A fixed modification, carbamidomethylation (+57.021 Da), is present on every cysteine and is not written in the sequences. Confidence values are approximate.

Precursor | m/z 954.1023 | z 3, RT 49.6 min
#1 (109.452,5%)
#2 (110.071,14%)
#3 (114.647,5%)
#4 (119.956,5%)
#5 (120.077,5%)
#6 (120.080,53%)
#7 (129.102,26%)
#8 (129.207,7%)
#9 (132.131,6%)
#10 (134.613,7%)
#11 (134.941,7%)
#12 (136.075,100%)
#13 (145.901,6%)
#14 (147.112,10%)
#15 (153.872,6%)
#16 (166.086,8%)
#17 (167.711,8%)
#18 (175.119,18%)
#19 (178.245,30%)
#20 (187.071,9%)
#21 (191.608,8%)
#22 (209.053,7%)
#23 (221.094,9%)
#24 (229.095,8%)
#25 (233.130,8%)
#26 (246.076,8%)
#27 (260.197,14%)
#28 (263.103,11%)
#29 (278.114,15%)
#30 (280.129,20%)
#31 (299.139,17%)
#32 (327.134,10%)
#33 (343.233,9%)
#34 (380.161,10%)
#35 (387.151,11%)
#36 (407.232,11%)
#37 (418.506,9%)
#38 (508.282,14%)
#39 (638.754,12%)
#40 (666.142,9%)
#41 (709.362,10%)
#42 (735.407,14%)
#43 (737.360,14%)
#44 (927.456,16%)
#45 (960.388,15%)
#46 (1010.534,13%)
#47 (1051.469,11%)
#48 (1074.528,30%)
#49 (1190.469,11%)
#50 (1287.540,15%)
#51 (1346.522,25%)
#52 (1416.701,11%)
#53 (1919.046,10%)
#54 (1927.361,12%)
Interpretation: SPMHDYTQGEEAVNNLFQQYTM[+15.9949]LK
Confidence: 90%
Mods: oxidation on M22; Calculated mass: 2859.2844 Da; Share of listed intensity explained: 49%; Bond coverage: 8 of 23; Residues whose order the peaks leave open: S1-Q8, G9-A12, V13-L16, Q18-Y20
Annotated peaks:
- 147.112: y1
- 260.197: y2
- 407.232: y3
- 508.282: y4
- 927.456: y7
- 1074.528: y8
- 960.388: b8
- 1346.522: b12
- 129.102: y1-H2O
- 343.233: y3-CH4SO
- 735.407: y6-CH4SO
- 1010.534: y8-CH4SO
- 387.151: internal-GEEA
- 110.071: immonium H
- 120.080: immonium F
- 136.075: immonium Y

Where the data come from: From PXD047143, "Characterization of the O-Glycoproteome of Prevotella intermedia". The sample was obtained from Prevotella intermedia ATCC 25611 = DSM 20706. Conditions of this sample: strain: ATCC 25611. The sample was digested using trypsin. The mass spectrometer was Orbitrap Fusion Lumos.